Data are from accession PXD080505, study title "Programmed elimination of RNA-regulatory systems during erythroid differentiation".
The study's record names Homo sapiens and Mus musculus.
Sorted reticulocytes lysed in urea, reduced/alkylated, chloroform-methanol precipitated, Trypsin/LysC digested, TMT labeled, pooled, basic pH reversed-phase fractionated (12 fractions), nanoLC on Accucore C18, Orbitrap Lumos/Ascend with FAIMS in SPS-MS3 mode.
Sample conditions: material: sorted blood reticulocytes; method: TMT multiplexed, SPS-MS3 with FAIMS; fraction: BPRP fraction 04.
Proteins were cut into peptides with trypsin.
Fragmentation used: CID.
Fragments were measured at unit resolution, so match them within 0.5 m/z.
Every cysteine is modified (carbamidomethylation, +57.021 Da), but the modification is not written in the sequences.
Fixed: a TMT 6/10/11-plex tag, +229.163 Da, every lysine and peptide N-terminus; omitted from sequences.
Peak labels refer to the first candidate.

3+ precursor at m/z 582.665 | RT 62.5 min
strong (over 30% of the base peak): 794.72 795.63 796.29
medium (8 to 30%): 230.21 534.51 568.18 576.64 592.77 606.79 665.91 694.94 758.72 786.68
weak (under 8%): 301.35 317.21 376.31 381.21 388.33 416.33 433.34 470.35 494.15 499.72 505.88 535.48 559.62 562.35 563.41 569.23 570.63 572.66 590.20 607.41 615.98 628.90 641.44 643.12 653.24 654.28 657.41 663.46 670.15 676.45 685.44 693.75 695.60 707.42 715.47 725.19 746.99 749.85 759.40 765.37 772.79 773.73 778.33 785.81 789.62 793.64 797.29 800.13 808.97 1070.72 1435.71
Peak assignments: 376.31 y1 +K | 433.34 y2 +G | 534.51 y3 +T | 685.44 y4 +E(+21.98) | 1070.72 y9 | 592.77 y10^2 +I | 665.91 y11^2 +F | 715.47 y12^2 +V | 317.21 b1 +S | 563.41 b3 +VF | 676.45 b4 +I | 606.79 b10^2 | 470.35 y8-18^2 | 576.64 precursor-18^3
Rank 1: SVFILGASGETGK and a sodium ion in place of a proton (+21.982 Da), position not fixed by the fragments (90%)
Organism: Mus musculus
Precursor neutral mass: 1744.973 Da